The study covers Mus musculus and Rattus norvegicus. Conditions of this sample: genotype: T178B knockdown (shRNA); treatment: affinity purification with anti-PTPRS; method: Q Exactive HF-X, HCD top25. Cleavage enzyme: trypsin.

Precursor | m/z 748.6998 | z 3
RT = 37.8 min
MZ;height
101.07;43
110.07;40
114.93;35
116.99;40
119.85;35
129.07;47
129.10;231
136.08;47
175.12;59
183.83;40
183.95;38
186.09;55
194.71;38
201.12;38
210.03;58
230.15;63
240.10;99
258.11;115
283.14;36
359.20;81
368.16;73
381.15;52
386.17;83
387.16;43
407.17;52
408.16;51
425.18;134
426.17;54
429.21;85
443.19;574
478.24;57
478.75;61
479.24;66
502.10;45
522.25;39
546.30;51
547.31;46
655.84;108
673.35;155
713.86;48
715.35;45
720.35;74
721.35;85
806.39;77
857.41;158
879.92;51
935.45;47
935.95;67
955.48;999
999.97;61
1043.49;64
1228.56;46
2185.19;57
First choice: TKEQFGQDGPISVHC(+71.04)SAGVGR, weak
Matched peaks:
101.07  Q immonium
110.07  H immonium
175.12  y(1)+
230.15  b(2)+
359.20  b(3)+
429.21  y(8)++
478.75  y(9)++
522.25  y(10)++
546.30  y(6)+
655.84  y(13)++
720.35  y(7)+
857.41  y(8)+
1043.49  y(10)+